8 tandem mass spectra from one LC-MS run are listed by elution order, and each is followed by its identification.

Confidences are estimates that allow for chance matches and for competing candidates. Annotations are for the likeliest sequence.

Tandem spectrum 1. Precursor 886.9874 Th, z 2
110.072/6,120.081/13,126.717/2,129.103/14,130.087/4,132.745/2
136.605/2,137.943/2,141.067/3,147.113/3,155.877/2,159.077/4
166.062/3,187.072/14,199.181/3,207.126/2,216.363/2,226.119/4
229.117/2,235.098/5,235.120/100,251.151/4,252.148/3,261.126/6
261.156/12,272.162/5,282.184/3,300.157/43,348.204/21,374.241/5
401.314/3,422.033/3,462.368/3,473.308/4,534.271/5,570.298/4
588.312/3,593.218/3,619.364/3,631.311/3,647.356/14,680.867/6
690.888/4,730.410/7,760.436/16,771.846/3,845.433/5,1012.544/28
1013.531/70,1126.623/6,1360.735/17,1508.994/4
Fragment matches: 147.113 y1; 261.156 y2; 374.241 y3; 473.308 y4; 730.410 y6; 845.433 y7; 1013.531 y9; 1126.623 y10; 1360.735 y12; 680.867 y12^2+; 187.072 b2; 300.157 b3; 647.356 b6; 760.436 b7; 129.103 y1-H2O; 130.087 y1-NH3; 159.077 a2; 272.162 a3; 207.126 int. PH-CO; 229.117 int. EV; 235.120 int. PH; 251.151 int. HI; 282.184 int. IPA; 348.204 int. IPH; 110.072 immonium H
Candidate peptides:
1) GEIIPHIPAN[Deamidated]QEVLNK (prob. 95%)

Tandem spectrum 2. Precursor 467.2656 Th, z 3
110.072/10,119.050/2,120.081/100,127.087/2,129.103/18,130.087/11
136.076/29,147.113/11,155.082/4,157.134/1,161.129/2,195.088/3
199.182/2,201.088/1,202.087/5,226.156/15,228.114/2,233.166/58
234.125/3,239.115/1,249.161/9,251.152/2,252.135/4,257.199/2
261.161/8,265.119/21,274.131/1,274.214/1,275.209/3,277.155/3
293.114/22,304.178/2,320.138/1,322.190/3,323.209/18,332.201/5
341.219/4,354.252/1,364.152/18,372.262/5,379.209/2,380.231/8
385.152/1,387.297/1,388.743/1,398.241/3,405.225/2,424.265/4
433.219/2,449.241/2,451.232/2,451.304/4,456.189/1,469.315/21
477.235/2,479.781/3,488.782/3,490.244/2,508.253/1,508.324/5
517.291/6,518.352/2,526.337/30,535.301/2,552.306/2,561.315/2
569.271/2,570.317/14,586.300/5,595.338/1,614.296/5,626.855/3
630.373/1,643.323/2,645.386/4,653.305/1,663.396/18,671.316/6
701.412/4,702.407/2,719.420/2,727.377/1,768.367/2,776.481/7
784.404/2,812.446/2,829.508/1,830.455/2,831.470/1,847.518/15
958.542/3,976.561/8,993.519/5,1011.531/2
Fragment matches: 147.113 y1; 275.209 y2; 372.262 y3; 469.315 y4; 526.337 y5; 663.396 y6; 332.201 y6^2+; 776.481 y7; 388.743 y7^2+; 847.518 y8; 424.265 y8^2+; 976.561 y9; 488.782 y9^2+; 570.317 y10^2+; 626.855 y11^2+; 261.161 b2; 129.103 y1-H2O; 130.087 y1-NH3; 257.199 y2-H2O; 354.252 y3-H2O; 451.304 y4-H2O; 380.231 y7-NH3^2+; 958.542 y9-H2O; 479.781 y9-H2O^2+; 561.315 y10-H2O^2+; 233.166 a2; 127.087 int. GP-CO; 155.082 int. GP; 195.088 int. HG; 201.088 int. EA; 226.156 int. PK; 249.161 int. LY-CO; 251.152 int. LH; 252.135 int. GPP; 265.119 int. YE-CO; 277.155 int. LY; 293.114 int. YE; 322.190 int. ALH; 323.209 int. PPK; 364.152 int. YEA; 379.209 int. ALHG; 405.225 int. LHGP; 451.232 int. EALH; 477.235 int. LYEA; 110.072 immonium H; 120.081 immonium F; 136.076 immonium Y
Candidate peptides:
1) FLYEALHGPPKK (prob. 99%)

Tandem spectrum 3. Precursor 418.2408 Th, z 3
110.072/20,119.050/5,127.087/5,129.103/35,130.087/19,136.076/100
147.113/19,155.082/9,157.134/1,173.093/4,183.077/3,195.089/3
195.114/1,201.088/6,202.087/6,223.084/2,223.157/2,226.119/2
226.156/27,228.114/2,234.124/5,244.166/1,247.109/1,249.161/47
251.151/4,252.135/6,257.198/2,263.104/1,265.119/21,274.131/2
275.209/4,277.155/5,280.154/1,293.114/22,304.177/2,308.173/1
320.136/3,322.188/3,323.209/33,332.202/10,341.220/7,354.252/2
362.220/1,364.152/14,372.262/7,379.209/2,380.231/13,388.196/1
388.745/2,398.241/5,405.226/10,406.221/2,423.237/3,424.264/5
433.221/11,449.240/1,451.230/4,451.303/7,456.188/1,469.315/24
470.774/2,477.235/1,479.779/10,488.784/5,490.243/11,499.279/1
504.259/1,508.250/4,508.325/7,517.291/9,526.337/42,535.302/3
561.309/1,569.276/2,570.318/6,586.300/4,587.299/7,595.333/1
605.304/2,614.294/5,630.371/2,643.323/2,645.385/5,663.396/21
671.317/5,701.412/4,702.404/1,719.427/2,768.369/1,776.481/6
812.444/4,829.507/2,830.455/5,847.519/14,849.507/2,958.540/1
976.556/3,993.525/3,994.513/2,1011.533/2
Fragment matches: 147.113 y1; 275.209 y2; 372.262 y3; 469.315 y4; 526.337 y5; 663.396 y6; 332.202 y6^2+; 776.481 y7; 388.745 y7^2+; 847.519 y8; 424.264 y8^2+; 976.556 y9; 488.784 y9^2+; 570.318 y10^2+; 277.155 b2; 477.235 b4; 129.103 y1-H2O; 130.087 y1-NH3; 257.198 y2-H2O; 354.252 y3-H2O; 451.303 y4-H2O; 380.231 y7-NH3^2+; 479.779 y9-H2O^2+; 561.309 y10-H2O^2+; 249.161 a2; 449.240 a4; 127.087 int. GP-CO; 155.082 int. GP; 173.093 int. EA-CO; 183.077 int. EA-H2O; 195.089 int. HG; 195.114 int. PP; 201.088 int. EA; 223.157 int. LH-CO; 226.156 int. PK; 251.151 int. LH; 252.135 int. GPP; 265.119 int. YE-CO; 293.114 int. YE; 308.173 int. LHG; 322.188 int. ALH; 323.209 int. PPK; 364.152 int. YEA; 379.209 int. ALHG; 405.226 int. LHGP; 451.230 int. EALH; 110.072 immonium H; 136.076 immonium Y
Candidate peptides:
1) LYEALHGPPKK (prob. 99%)

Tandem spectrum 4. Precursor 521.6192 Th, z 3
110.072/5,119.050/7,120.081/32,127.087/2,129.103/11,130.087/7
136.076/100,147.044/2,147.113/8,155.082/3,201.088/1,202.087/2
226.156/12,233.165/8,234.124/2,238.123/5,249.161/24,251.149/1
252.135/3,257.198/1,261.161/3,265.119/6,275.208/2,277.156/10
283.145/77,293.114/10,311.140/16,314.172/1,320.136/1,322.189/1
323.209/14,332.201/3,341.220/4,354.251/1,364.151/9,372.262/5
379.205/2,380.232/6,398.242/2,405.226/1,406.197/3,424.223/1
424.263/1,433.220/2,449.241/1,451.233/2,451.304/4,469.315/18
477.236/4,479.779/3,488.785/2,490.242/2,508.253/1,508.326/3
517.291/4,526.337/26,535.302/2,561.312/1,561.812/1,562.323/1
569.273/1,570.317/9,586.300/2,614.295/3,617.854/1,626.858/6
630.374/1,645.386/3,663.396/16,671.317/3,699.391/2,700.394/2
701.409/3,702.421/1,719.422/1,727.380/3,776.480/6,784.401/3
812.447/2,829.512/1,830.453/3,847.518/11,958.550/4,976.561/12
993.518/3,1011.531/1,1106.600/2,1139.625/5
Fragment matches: 147.113 y1; 275.208 y2; 372.262 y3; 469.315 y4; 526.337 y5; 663.396 y6; 332.201 y6^2+; 776.480 y7; 847.518 y8; 424.263 y8^2+; 976.561 y9; 488.785 y9^2+; 1139.625 y10; 570.317 y10^2+; 626.858 y11^2+; 700.394 y12^2+; 311.140 b2; 424.223 b3; 129.103 y1-H2O; 130.087 y1-NH3; 257.198 y2-H2O; 354.251 y3-H2O; 451.304 y4-H2O; 380.232 y7-NH3^2+; 958.550 y9-H2O; 479.779 y9-H2O^2+; 561.312 y10-H2O^2+; 617.854 y11-H2O^2+; 569.273 b4-H2O; 283.145 a2; 127.087 int. GP-CO; 155.082 int. GP; 201.088 int. EA; 226.156 int. PK; 233.165 int. FL-CO; 249.161 int. LY-CO; 251.149 int. LH; 252.135 int. GPP; 261.161 int. FL; 265.119 int. YE-CO; 277.156 int. LY; 293.114 int. YE; 314.172 int. EAL; 322.189 int. ALH; 323.209 int. PPK; 364.151 int. YEA; 405.226 int. LHGP; 406.197 int. LYE; 451.233 int. EALH; 477.236 int. LYEA; 110.072 immonium H; 120.081 immonium F; 136.076 immonium Y; 561.812 y10-H2O^2+ M+1
Candidate peptides:
1) YFLYEALHGPPKK (prob. 99%)

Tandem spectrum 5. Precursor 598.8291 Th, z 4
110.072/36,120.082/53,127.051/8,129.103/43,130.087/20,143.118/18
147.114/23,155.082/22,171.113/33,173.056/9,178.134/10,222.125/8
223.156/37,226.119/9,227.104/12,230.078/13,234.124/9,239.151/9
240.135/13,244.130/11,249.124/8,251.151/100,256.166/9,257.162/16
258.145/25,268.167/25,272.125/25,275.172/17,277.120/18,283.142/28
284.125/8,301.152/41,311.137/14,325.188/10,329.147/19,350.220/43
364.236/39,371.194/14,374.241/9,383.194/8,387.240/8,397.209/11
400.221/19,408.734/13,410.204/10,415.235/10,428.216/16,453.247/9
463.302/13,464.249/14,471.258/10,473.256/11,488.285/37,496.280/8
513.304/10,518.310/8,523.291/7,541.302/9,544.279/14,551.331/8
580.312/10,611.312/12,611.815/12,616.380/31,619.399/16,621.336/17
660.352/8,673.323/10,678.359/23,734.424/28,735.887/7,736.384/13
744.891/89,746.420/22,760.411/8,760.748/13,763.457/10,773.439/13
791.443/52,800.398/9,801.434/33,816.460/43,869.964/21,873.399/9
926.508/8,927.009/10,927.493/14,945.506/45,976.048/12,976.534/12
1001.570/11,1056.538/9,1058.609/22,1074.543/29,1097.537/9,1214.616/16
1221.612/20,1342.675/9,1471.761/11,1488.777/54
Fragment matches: 147.114 y1; 275.172 y2; 374.241 y3; 488.285 y4; 616.380 y5; 816.460 y7; 408.734 y7^2+; 945.506 y8; 473.256 y8^2+; 1074.543 y9; 1221.612 y10; 611.312 y10^2+; 1488.777 y13; 744.891 y13^2+; 801.434 y14^2+; 869.964 y15^2+; 580.312 y15^3+; 926.508 y16^2+; 976.048 y17^2+; 760.411 y21^3+; 171.113 b2; 541.302 b6; 791.443 b8; 1058.609 b11; 129.103 y1-H2O; 130.087 y1-NH3; 257.162 y2-H2O; 471.258 y4-NH3; 400.221 y7-NH3^2+; 927.493 y8-H2O; 464.249 y8-H2O^2+; 1056.538 y9-H2O; 1471.761 y13-NH3; 735.887 y13-H2O^2+; 736.384 y13-NH3^2+; 523.291 b6-H2O; 773.439 b8-H2O; 143.118 a2; 258.145 a3; 513.304 a6; 155.082 int. PG; 173.056 int. GN[Deamidated]; 223.156 int. IH-CO; 230.078 int. GN[Deamidated]G; 249.124 int. FE-CO; 251.151 int. IH; 256.166 int. GVV; 268.167 int. LPG; 272.125 int. N[Deamidated]GV; 277.120 int. FE; 329.147 int. GN[Deamidated]GV; 350.220 int. VIH; 364.236 int. IHL; 371.194 int. N[Deamidated]GVV; 415.235 int. PGLF; 463.302 int. VIHL; 544.279 int. PGLFE; 673.323 int. PGLFEE; 110.072 immonium H; 120.082 immonium F; 611.815 y10^2+ M+1; 760.748 y21^3+ M+1; 927.009 y16^2+ M+1
Candidate peptides:
1) IGN[Deamidated]GVVIHLPGLFEEAEKNVQK (prob. 99%)

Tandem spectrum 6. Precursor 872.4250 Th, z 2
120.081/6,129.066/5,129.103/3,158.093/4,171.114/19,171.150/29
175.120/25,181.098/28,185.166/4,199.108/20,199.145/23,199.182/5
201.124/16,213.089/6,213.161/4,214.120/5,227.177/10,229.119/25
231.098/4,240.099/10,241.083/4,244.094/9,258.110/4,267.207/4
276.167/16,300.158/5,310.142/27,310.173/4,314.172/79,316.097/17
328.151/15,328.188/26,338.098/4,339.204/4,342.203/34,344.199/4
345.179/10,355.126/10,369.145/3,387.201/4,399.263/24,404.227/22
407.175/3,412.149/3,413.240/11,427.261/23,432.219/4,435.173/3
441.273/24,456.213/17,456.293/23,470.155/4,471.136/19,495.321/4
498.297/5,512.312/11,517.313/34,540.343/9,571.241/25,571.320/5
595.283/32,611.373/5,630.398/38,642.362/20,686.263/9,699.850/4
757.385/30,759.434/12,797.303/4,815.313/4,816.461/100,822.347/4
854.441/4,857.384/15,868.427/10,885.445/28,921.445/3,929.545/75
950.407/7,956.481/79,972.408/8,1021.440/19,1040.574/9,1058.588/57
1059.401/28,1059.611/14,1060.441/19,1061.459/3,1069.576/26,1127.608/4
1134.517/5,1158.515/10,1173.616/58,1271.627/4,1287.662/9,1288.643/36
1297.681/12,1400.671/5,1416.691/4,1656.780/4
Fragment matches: 175.120 y1; 276.167 y2; 404.227 y3; 517.313 y4; 630.398 y5; 759.434 y6; 816.461 y7; 929.545 y8; 1058.588 y9; 1173.616 y10; 1288.643 y11; 1416.691 y12; 199.108 b2; 328.151 b3; 456.213 b4; 571.241 b5; 686.263 b6; 815.313 b7; 158.093 y1-NH3; 387.201 y3-NH3; 1040.574 y9-H2O; 1271.627 y11-NH3; 699.850 y12-H2O^2+; 181.098 b2-H2O; 310.142 b3-H2O; 797.303 b7-H2O; 171.114 a2; 300.158 a3; 199.182 int. LL-CO; 213.089 int. TE-H2O; 227.177 int. LL; 231.098 int. TE; 240.099 int. EQ-H2O; 244.094 int. QD; 258.110 int. EQ; 413.240 int. IGEL
Candidate peptides:
1) PTEQDN[Deamidated]EIGELLQTR (prob. 99%)

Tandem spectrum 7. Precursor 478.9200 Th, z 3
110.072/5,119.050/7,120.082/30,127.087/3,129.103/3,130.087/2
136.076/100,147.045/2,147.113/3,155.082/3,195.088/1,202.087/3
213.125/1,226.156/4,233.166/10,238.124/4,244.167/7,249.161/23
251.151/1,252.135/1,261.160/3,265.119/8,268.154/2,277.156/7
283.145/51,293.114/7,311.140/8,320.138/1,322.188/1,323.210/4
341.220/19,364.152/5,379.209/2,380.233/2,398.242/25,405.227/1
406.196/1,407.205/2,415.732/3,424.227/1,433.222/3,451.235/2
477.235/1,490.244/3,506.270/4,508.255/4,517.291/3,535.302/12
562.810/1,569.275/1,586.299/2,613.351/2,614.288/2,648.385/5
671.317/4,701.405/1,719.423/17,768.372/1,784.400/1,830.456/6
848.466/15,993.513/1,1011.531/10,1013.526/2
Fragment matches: 147.113 y1; 244.167 y2; 341.220 y3; 398.242 y4; 535.302 y5; 268.154 y5^2+; 648.385 y6; 719.423 y7; 848.466 y8; 1011.531 y9; 506.270 y9^2+; 562.810 y10^2+; 311.140 b2; 424.227 b3; 129.103 y1-H2O; 130.087 y1-NH3; 226.156 y2-H2O; 323.210 y3-H2O; 380.233 y4-H2O; 830.456 y8-H2O; 415.732 y8-H2O^2+; 993.513 y9-H2O; 569.275 b4-H2O; 283.145 a2; 127.087 int. GP-CO; 155.082 int. GP; 195.088 int. HG; 233.166 int. FL-CO; 249.161 int. LY-CO; 251.151 int. LH; 252.135 int. GPP; 261.160 int. FL; 265.119 int. YE-CO; 277.156 int. LY; 293.114 int. YE; 322.188 int. ALH; 364.152 int. YEA; 379.209 int. ALHG; 405.227 int. LHGP; 406.196 int. LYE; 451.235 int. EALH; 477.235 int. LYEA; 110.072 immonium H; 120.082 immonium F; 136.076 immonium Y
Candidate peptides:
1) YFLYEALHGPPK (prob. 99%)

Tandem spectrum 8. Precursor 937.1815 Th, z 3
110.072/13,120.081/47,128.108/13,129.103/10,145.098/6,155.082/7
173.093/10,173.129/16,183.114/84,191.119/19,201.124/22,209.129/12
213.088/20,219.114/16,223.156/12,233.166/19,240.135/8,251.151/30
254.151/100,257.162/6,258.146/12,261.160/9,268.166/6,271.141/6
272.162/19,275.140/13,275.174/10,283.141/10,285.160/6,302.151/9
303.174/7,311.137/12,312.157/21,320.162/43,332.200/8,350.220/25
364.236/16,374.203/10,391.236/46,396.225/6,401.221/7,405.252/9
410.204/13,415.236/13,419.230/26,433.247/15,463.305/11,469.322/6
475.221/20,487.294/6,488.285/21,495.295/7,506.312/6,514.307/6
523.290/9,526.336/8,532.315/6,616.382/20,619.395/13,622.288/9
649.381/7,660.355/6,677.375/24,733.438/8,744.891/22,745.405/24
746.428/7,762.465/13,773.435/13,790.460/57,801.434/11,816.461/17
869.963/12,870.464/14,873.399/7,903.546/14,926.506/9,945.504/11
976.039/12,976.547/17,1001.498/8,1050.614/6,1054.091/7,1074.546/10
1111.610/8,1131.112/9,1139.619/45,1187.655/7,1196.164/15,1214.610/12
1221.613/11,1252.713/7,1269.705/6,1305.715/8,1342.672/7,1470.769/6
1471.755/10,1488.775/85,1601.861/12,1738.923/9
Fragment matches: 275.174 y2; 488.285 y4; 616.382 y5; 816.461 y7; 945.504 y8; 1074.546 y9; 1221.613 y10; 1488.775 y13; 744.891 y13^2+; 1601.861 y14; 801.434 y14^2+; 1738.923 y15; 869.963 y15^2+; 926.506 y16^2+; 976.039 y17^2+; 1054.091 y19^2+; 1139.619 y21^2+; 1196.164 y22^2+; 1269.705 y23^2+; 201.124 b2; 272.162 b3; 419.230 b4; 532.315 b5; 129.103 y1-H2O; 257.162 y2-H2O; 258.146 y2-NH3; 1470.769 y13-H2O; 1471.755 y13-NH3; 1131.112 y21-NH3^2+; 1187.655 y22-NH3^2+; 183.114 b2-H2O; 254.151 b3-H2O; 401.221 b4-H2O; 514.307 b5-H2O; 173.129 a2; 391.236 a4; 145.098 int. TA-CO; 155.082 int. PG; 173.093 int. TA; 191.119 int. AF-CO; 219.114 int. AF; 223.156 int. IH-CO; 233.166 int. FI-CO; 251.151 int. IH; 261.160 int. FI; 268.166 int. LPG; 271.141 int. NGV; 285.160 int. IGN; 302.151 int. TAF-H2O; 320.162 int. TAF; 332.200 int. AFI; 350.220 int. VIH; 364.236 int. IHL; 415.236 int. PGLF; 433.247 int. TAFI; 463.305 int. VIHL; 110.072 immonium H; 120.081 immonium F; 870.464 y15^2+ M+1; 976.547 y17^2+ M+1
Candidate peptides:
1) VTAFIGNGVVIHLPGLFEEAEKNVQK (prob. 99%)

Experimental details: Taxonomy: Homo sapiens. For these spectra the fragmentation method was HCD.